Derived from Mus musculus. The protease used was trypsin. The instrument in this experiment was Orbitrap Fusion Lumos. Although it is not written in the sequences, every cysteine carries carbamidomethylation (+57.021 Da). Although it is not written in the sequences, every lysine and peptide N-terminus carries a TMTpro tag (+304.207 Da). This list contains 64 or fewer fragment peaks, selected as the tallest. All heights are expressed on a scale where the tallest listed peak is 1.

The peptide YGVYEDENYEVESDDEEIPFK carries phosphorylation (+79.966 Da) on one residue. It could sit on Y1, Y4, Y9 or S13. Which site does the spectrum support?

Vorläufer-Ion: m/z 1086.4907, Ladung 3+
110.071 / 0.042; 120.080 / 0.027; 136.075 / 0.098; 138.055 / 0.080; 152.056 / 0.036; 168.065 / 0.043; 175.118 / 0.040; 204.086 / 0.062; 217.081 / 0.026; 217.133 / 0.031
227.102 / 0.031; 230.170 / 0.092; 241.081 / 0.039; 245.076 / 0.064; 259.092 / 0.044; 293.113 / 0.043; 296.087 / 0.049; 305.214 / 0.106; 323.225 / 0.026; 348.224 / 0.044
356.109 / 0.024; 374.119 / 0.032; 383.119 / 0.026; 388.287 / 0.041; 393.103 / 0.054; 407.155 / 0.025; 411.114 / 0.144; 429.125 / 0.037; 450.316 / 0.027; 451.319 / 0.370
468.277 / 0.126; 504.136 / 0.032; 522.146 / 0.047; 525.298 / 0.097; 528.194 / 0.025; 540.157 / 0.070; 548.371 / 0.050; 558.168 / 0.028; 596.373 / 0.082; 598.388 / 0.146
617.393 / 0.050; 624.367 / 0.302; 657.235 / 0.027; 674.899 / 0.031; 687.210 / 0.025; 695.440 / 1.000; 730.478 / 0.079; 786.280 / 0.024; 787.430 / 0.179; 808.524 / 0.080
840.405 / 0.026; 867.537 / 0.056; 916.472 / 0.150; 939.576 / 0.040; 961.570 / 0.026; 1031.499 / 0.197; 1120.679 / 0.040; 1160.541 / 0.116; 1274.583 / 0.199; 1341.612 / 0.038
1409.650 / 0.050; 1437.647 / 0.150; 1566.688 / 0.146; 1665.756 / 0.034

The answer is S13, corresponding to YGVYEDENYEVES[Phospho]DDEEIPFK. The observation of b9 at 1437.647, b10 at 1566.688 and b11 at 1665.756 is consistent with S13 and inconsistent with Y9. There is a fit between b4 at 787.430, b6 at 1031.499 and b8 at 1274.583 and S13, and none between b4 at 787.430, b6 at 1031.499 and b8 at 1274.583 and Y4. The assignment to S13 agrees with b3 at 624.367, b6 at 1031.499 and b8 at 1274.583, while the assignment to Y1 does not.

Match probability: 99%
Ion assignments: 451.319 y1; 598.388 y2; 695.440 y3; 348.224 y3++; 808.524 y4; 468.277 b1; 525.298 b2; 624.367 b3; 787.430 b4; 916.472 b5; 1031.499 b6; 1160.541 b7; 1274.583 b8; 1437.647 b9; 1566.688 b10; 1665.756 b11; 596.373 a3; 1409.650 a9; 217.081 int. ED-CO; 241.081 int. EE-H2O; 245.076 int. ED; 259.092 int. EE; 293.113 int. YE; 356.109 int. EDE-H2O; 374.119 int. EDE; 407.155 int. ENY; 120.080 immonium F; 136.075 immonium Y; 305.214 cleaved tag